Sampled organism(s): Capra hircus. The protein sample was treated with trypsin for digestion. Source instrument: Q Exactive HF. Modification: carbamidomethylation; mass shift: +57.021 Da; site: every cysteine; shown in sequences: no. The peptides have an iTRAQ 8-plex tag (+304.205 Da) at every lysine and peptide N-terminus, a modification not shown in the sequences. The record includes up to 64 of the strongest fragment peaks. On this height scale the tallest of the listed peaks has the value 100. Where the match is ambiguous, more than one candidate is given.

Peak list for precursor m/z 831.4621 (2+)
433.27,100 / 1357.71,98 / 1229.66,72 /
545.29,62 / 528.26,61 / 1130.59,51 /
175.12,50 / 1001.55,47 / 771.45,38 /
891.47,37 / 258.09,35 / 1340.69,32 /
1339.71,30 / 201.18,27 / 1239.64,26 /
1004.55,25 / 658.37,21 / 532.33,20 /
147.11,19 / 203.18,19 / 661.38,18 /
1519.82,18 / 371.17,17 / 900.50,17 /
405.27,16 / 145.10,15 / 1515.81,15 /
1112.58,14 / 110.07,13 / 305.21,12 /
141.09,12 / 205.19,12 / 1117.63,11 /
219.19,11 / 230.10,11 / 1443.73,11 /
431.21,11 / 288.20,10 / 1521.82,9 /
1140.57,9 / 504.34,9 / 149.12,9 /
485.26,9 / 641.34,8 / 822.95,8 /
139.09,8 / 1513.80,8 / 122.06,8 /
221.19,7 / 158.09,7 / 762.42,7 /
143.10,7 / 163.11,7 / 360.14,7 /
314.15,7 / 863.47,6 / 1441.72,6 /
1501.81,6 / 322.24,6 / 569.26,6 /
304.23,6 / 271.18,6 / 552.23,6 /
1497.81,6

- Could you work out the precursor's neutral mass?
  1660.910 Da, which is the difference m/z − 1.00728 multiplied by 2.

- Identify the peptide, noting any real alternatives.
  {"QVETELLPCLR": "99%"}

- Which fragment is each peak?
  y1-NH3 at 158.09, y1 at 175.12, PC-CO internal at 230.10, PC internal at 258.09, y2-NH3 at 271.18, y2 at 288.20, ETE internal at 360.14, LPC internal at 371.17, a1 at 405.27, y3-NH3 at 431.21, b1 at 433.27, a2 at 504.34, y4-NH3 at 528.26, b2 at 532.33, y4 at 545.29, y5-NH3 at 641.34, y5 at 658.37, b3 at 661.38, b4 at 762.42, y6 at 771.45, p-NH3(2+) at 822.95, a5 at 863.47, b5 at 891.47, y7 at 900.50, y8 at 1001.55, b6 at 1004.55, y9-H2O at 1112.58, b7 at 1117.63, y9 at 1130.59, y10 at 1229.66, b9-NH3 at 1357.71

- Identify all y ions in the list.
  y1, y2, y4, y5, y6, y7, y8, y9 and y10.

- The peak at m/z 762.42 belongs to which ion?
  At m/z 762.42: b4, corresponding to the first 4 residues (QVET), charge 1+.

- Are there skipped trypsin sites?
  Missed cleavages: none.

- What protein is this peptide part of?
  NADP-dependent oxidoreductase domain-containing protein (LOC106503221, A0A452FEU7), residues 210 to 220; the same sequence is also encoded elsewhere (other genes: 3).